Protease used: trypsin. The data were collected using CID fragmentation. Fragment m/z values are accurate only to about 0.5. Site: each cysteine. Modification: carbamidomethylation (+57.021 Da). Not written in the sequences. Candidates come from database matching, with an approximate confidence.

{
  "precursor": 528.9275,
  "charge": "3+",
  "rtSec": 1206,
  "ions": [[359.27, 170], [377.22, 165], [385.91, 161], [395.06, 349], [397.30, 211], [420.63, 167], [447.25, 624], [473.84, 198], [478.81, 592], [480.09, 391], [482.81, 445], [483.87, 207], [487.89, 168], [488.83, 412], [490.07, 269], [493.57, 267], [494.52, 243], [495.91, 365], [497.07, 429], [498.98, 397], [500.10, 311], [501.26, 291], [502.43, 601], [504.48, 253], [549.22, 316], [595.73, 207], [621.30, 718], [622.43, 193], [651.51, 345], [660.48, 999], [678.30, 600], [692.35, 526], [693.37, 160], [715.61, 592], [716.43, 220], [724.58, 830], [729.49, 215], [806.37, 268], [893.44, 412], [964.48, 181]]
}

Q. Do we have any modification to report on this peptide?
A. No, none to report.

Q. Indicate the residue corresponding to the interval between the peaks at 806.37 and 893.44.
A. The step is 87.07; serine (S) has residue mass 87.03 and matches it.

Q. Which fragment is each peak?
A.
549.22	y4
678.30	y5 +E
806.37	y6 +Q
893.44	y7 +S
447.25	y7^2
964.48	y8 +A
482.81	y8^2
595.73	y10^2 +LL
660.48	y11^2 +E
724.58	y12^2 +Q
395.06	b3 +HQE
621.30	b5 +LL
692.35	b6 +A
473.84	y8-H2O^2
377.22	b3-H2O
622.43	b5 isotope
693.37	b6 isotope

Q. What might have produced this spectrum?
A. HQELLASQENCKK (high, 99%)

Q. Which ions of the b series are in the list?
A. b3, b5 and b6.

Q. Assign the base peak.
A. What appears at m/z 660.48 is y11^2, namely the last 11 residues (ELLASQENCKK), charge 2+.